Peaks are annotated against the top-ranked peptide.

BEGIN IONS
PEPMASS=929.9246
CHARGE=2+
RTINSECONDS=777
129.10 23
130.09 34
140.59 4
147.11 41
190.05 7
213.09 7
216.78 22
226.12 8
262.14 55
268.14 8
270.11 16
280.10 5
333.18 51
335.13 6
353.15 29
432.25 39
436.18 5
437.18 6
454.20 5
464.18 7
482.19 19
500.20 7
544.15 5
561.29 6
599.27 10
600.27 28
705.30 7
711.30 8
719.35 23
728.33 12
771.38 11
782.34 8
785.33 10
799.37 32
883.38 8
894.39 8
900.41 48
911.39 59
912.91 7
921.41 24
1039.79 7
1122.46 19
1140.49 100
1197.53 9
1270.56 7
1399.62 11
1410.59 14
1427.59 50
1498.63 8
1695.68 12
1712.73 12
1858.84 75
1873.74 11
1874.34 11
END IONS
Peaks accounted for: [(147.11, "y1 +K"), (262.14, "y2 +D"), (333.18, "y3 +A"), (432.25, "y4 +V"), (561.29, "y5 +E"), (719.35, "y7 +GT"), (600.27, "b4"), (728.33, "b5 +Q"), (799.37, "b6 +A"), (1140.49, "b9 +EPD"), (1197.53, "b10 +G"), (599.27, "b10++"), (1427.59, "b12 +TE"), (1712.73, "b15 +VAD"), (129.10, "y1-H2O"), (130.09, "y1-NH3"), (268.14, "b2-NH3"), (454.20, "b3-NH3"), (711.30, "b5-NH3"), (782.34, "b6-NH3"), (911.39, "b7-NH3"), (1122.46, "b9-H2O"), (1410.59, "b12-NH3"), (705.30, "b12-H2O++"), (1695.68, "b15-NH3"), (771.38, "a6"), (921.41, "precursor-NH3++"), (1858.84, "precursor"), (213.09, "internal PD"), (270.11, "internal PDG"), (500.20, "internal PDGTE")]
Proposed peptide: QRE[Carbamidomethyl]EQAEPDGTEVADK (prob. 0.25); alternatively QREE[Carbamidomethyl]QAEPDGTEVADK (prob. 0.25); alternatively [Carbamidomethyl]-QREEQAEPDGTEVADK (prob. 0.15)
These differ only in where the modification sits.
Neutral mass: 1857.835 Da

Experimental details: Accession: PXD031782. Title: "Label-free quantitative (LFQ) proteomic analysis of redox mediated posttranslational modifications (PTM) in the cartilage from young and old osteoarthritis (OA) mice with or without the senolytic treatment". Sampled organism(s): Mus musculus. The study asks whether intra-articular senolytic treatment (UBX0101, a p53/MDM2 interaction inhibitor) changes oxidative post-translational modifications (advanced glycation and lipoxidation end products) and protein abundance in knee joint cartilage of young and aged mice with surgically induced osteoarthritis. Young (10 week) and aged (19 month) male mice received anterior cruciate ligament transection and then vehicle or UBX0101 injections, and cartilage proteins were analysed by label-free proteomics. Recorded for this sample: strain: C57BL/6; material: knee joint cartilage; health: osteoarthritis (anterior cruciate ligament transection). Proteolytic enzyme: trypsin. Source instrument: Q Exactive HF.